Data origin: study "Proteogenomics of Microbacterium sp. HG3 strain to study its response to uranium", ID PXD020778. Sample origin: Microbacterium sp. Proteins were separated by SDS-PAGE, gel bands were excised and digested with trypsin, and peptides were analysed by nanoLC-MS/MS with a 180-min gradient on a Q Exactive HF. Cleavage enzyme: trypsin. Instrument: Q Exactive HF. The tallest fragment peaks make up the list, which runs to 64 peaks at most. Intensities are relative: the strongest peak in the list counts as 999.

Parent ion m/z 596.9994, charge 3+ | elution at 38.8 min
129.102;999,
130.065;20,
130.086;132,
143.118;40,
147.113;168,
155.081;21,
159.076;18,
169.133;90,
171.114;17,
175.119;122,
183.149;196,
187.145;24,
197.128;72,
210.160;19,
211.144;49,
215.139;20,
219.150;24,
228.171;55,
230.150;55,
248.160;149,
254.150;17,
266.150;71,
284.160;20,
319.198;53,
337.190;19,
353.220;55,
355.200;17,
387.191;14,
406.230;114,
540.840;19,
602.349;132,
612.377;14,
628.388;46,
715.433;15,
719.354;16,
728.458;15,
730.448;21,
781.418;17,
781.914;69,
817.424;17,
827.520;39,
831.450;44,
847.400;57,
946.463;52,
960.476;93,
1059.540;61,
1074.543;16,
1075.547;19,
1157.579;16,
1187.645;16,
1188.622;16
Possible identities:
1. KVFGERIDEIPVSATK: highly likely, 90%
Modified residues: none
Formula: C80H133N21O25
Matched intensity: 60%
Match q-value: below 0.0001
Observed mass: 1787.976 Da
Residues the ladder does not order: K1-V2, F3-E9, P11-V12
Marked peaks: 129.10 y1-H2O, 130.09 y1-NH3, 147.11 y1, 210.16 b2-H2O, 211.14 b2-NH3, 228.17 b2, 230.15 y2-H2O, 248.16 y2, 266.15 int(PVS-H2O), 284.16 int(PVS), 319.20 y3, 355.20 int(PVSA), 406.23 y4, 602.35 y6, 715.43 y7, 781.42 y14(2+), 1187.65 b10